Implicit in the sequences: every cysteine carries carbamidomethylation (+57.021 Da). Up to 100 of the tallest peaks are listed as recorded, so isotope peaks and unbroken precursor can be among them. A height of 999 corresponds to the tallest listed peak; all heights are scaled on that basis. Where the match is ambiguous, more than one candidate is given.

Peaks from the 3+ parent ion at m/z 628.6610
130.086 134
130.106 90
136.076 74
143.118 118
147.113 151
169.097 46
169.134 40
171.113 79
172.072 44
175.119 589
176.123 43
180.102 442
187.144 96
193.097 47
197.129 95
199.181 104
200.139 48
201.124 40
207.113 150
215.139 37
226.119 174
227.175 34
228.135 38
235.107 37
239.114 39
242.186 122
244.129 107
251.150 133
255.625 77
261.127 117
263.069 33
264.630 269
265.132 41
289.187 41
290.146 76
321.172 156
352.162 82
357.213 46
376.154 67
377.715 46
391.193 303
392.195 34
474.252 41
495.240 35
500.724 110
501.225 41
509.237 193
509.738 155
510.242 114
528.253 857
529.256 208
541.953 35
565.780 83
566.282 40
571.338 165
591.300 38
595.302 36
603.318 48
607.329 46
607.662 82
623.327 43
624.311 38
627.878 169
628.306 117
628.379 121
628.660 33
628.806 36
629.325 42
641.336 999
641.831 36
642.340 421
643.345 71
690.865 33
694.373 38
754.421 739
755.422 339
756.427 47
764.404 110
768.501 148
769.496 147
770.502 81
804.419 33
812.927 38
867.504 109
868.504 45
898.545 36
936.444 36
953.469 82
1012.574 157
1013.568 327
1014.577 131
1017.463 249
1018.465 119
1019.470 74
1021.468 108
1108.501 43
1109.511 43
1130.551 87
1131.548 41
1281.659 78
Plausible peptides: {"LM(ox)DKVENGNIILHTDR": "99%"}
Formula: C79H134N24O27S
Theoretical neutral mass: 1882.9571 Da
Matched intensity: 66%
Backbone bonds with an ion: 11 of 15
Assigned peaks: 172.072 internal-NG, 175.119 y1, 176.123 y1 13C, 197.129 b2-CH4SO, 199.181 internal-II-CO, 200.139 internal-NI-CO, 227.175 internal-II, 228.135 internal-NI, 239.114 internal-HT, 244.129 internal-DK, 251.150 internal-LH, 255.625 y4-H2O++, 261.127 b2, 263.069 internal-M(ox)D, 264.630 y4++, 265.132 y4++ 13C, 290.146 y2, 321.172 y5++, 357.213 internal-KVE, 376.154 b3, 377.715 y6++, 391.193 y3, 392.195 y3 13C, 500.724 b9-NH3++, 501.225 b9-NH3++ 13C, 509.237 b9++, 509.738 b9++ 13C, 510.242 y4-H2O, 528.253 y4, 529.256 y4 13C, 541.953 y14+++, 565.780 b10++, 566.282 b10++ 13C, 603.318 b5, 607.329 parent-CH4SO+++, 607.662 parent-CH4SO+++ 13C, 623.327 y5-H2O, 624.311 y5-NH3, 628.660 parent+++, 641.336 y5, 642.340 y5 13C, 643.345 y5 13C2, 690.865 y12++, 754.421 y6, 755.422 y6 13C, 756.427 y6 13C2, 867.504 y7, 868.504 y7 13C, 953.469 b9-CH4SO, 1017.463 b9, 1018.465 b9 13C, 1019.470 b9 13C2, 1130.551 b10, 1131.548 b10 13C, 1281.659 y11

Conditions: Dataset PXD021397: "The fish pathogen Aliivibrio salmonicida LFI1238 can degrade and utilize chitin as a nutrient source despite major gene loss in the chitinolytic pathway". Organism(s): Aliivibrio salmonicida LFI1238. Proteins were subjected to digestion with trypsin. MS instrument: Q Exactive | fragmentation: HCD.